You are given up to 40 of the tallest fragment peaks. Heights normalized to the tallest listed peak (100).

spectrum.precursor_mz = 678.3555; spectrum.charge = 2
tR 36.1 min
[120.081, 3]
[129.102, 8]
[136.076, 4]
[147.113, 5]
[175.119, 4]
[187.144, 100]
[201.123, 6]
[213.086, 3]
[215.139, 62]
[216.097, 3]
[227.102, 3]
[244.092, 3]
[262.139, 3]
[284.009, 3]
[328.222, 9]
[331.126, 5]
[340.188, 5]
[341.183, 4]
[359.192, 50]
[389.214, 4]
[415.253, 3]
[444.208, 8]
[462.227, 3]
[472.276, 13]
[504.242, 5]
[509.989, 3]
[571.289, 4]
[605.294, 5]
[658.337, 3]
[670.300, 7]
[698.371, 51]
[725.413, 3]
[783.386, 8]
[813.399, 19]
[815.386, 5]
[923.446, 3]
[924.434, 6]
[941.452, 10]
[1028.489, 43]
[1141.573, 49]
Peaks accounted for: 147.113 (y1 +K); 262.139 (y2 +D); 359.192 (y3 +P); 472.276 (y4 +L); 698.371 (y6 +PE); 813.399 (y7 +D); 941.452 (y8 +Q); 1028.489 (y9 +S); 1141.573 (y10 +L); 571.289 (y10^2); 215.139 (b2 +TI); 328.222 (b3 +L); 415.253 (b4 +S); 658.337 (b6 +QD); 129.102 (y1-H2O); 341.183 (y3-H2O); 923.446 (y8-H2O); 924.434 (y8-NH3); 462.227 (y8-H2O^2); 187.144 (a2); 201.123 (int(LS)); 213.086 (int(DP)); 216.097 (int(SQ)); 227.102 (int(PE)); 244.092 (int(QD)); 331.126 (int(SQD)); 340.188 (int(PEL)); 444.208 (int(LSQD))
Potential peptides:
1. TILSQDPELPDK - 99%
Mods: none
Precursor error: -1.2 ppm
Backbone bonds with an ion: 9 of 11
Source protein: Cadherin-1 (CDH1, P12830)
Location: 303-314
Protein's organism: Homo sapiens
Neutral mass: 1354.696 Da

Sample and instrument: The sample was prepared from Homo sapiens. Fragmentation type: HCD.